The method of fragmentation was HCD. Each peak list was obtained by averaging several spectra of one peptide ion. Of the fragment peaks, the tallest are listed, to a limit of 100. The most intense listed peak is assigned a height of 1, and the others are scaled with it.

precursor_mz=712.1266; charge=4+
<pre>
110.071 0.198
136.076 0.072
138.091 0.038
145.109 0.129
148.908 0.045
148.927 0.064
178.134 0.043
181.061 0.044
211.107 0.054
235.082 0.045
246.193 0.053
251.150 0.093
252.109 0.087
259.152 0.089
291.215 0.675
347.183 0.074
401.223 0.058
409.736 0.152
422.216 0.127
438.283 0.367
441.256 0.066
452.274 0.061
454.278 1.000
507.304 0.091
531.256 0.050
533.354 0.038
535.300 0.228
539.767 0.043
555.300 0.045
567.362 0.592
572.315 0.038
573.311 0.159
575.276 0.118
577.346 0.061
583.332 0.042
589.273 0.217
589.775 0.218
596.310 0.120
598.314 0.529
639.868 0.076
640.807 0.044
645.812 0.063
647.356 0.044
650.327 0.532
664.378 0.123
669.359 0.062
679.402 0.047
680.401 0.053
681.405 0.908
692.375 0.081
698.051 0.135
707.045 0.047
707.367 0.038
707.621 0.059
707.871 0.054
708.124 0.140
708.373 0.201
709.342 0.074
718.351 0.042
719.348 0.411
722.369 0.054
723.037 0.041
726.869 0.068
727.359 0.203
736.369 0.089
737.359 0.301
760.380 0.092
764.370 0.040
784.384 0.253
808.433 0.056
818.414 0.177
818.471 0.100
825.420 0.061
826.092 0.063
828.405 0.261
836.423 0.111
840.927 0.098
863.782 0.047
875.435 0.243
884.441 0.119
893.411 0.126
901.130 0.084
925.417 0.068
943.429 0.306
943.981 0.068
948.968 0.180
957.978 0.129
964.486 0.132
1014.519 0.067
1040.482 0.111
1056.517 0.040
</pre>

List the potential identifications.
(itraq4)-NLSNYSQNK(itraq4)DDLSFLHNIYK(itraq4) (firm, 99%)

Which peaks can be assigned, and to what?
291.215 → y(1)
454.278 → y(2)
567.362 → y(3)
681.405 → y(4)
818.471 → y(5)
409.736 → y(5)++
583.332 → y(8)++
639.868 → y(9)++
825.420 → y(18)+++
259.152 → b(1)
573.311 → b(4)
736.369 → b(5)
669.359 → b(9)++
726.869 → b(10)++
784.384 → b(11)++
840.927 → b(12)++
884.441 → b(13)++
957.978 → b(14)++
1014.519 → b(15)++
722.369 → b(16)+++
760.380 → b(17)+++
664.378 → y(4)-NH3
401.223 → y(5)-NH3++
441.256 → b(3)-H2O
555.300 → b(4)-H2O
719.348 → b(5)-NH3
875.435 → b(13)-H2O++
948.968 → b(14)-H2O++
708.373 → a(5)
707.621 → p-H2O++++
707.871 → p-NH3++++
251.150 → internal LH
252.109 → internal HN
110.071 → Imm-H
136.076 → Imm-Y
145.109 → cleaved tag
708.124 → p-NH3++++ iso1

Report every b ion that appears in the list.
b1, b4, b5, b9, b10, b11, b12, b13, b14, b15, b16 and b17.

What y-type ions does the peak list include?
y1, y2, y3, y4, y5, y8, y9 and y18.

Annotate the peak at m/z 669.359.
That's b(9)++ at m/z 669.359, in other words the first 9 residues (NLSNYSQNK), charge 2+.